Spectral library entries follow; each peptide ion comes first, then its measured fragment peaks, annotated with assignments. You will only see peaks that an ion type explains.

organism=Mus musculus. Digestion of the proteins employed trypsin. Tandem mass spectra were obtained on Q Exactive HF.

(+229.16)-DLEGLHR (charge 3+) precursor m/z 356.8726
102.056 27 imm E
110.072 44 imm H
112.087 4 imm R-NH3
156.593 13 y2 2+
157.109 3 y1-H2O
158.093 8 y1-NH3
175.119 44 y1
213.135 2 y3 2+
230.171 17 tag ion
241.646 2 y4 2+
251.151 3 LH internal
294.168 4 y2-H2O
295.152 8 y2-NH3
297.161 2 y5-H2O 2+
308.172 4 GLH internal
312.178 27 y2
317.202 7 a1
345.197 100 b1
425.263 6 y3
430.287 25 a2
458.282 35 b2
465.258 3 y4-NH3
482.284 20 y4
559.330 5 a3
587.325 14 b3
593.316 4 y5-H2O
611.327 3 y5
626.335 2 b4-H2O
644.346 10 b4
Conf.: secure

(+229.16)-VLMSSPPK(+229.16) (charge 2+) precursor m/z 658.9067
157.098 1 SP-CO internal
185.092 1 SP internal
230.171 100 tag ion
245.132 1 LM internal
301.244 27 a1
329.239 37 b1
376.276 36 y1
414.329 3 a2
442.323 28 b2
473.329 23 y2
545.370 2 a3
552.371 2 y3-H2O
570.382 37 y3
573.364 13 b3
642.385 5 b4-H2O
719.436 7 a5
729.419 7 b5-H2O
744.445 4 y5
747.430 8 b5
875.491 3 y6
988.567 4 y7
Conf.: secure

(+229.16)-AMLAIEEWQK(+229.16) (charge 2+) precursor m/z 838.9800
101.072 2 imm Q
102.056 4 imm E
159.092 4 imm W
230.171 100 tag ion
273.213 9 a1
301.208 18 b1
376.276 29 y1
404.255 4 a2
432.249 18 b2
504.336 6 y2
517.338 4 a3
545.333 16 b3
616.370 19 b4
690.416 5 y3
729.455 5 b5
819.459 3 y4
858.499 6 b6
948.504 3 y5
987.540 4 b7
Conf.: secure

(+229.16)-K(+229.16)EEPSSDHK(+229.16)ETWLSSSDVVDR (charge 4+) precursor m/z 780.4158
110.072 20 imm H
112.087 8 imm R-NH3
158.093 10 y1-NH3
175.119 91 y1
230.171 100 tag ion
273.120 9 y2-NH3
358.740 17 b2 2+
423.261 41 b3 2+
488.283 53 y4
575.998 10 b9 3+
587.427 7 b1
616.333 55 b7 2+
619.012 17 b10 3+
652.695 15 b11 3+
690.338 7 y6
714.721 8 b12 3+
716.473 9 b2
752.418 9 b13 3+
777.374 13 y7
845.515 15 b3
864.407 36 y8
877.792 12 b17 3+
944.494 23 y14 2+
977.494 21 y9
1137.564 7 y18 2+
1163.570 13 y10
1231.660 15 b7
1264.619 16 y11
1393.665 14 y12
Conf.: secure